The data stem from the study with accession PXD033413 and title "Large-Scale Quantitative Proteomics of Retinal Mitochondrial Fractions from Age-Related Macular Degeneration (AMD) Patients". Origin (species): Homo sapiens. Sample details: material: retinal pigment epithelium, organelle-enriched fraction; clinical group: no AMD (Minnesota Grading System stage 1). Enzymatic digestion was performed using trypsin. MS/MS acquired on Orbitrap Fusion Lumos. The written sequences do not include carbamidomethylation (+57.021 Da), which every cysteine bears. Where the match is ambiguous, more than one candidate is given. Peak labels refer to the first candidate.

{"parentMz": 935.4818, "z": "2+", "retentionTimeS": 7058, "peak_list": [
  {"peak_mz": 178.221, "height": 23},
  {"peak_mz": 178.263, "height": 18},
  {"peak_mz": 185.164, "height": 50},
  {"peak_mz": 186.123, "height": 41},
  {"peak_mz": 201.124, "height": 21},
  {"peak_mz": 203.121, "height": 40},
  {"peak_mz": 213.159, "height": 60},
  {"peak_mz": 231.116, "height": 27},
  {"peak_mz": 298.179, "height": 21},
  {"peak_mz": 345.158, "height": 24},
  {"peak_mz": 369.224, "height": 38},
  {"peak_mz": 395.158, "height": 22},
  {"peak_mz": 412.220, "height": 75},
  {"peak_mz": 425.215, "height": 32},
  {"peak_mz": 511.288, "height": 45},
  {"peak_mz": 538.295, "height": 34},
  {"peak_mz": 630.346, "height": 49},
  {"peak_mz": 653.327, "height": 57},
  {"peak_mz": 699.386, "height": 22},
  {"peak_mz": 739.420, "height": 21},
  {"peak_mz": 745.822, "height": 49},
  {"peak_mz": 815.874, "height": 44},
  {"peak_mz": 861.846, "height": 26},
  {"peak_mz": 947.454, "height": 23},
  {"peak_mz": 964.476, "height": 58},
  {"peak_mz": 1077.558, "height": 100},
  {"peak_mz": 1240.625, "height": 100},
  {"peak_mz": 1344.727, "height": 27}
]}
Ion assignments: 630.346 [y6] | 201.124 [b2 +SL] | 425.215 [b4 +SH] | 538.295 [b5 +I] | 653.327 [b6 +D] | 964.476 [b9 +PDV] | 1077.558 [b10 +L] | 1240.625 [b11 +Y] | 298.179 [int(PSL)] | 412.220 [int(PSLN)] | 511.288 [int(PSLNV)]
Possible identities:
#1 SLSHIDPDVLYPSLNVT, probability 90%
Chemical formula: C84H132N20O28
Calculated monoisotopic mass: 1868.9520 Da
Mass error: -1.6 ppm
Intensity explained: 52%
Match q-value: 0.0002
Source protein: Alpha-1,3/1,6-mannosyltransferase ALG2 (ALG2, Q9H553)
Protein positions: 190-206
Precursor neutral mass: 1868.949 Da
Peptide ends: one end was not made by the enzyme
Order not fixed by the main ion series: S1-L2, S3-H4, P7-V9, P12-T17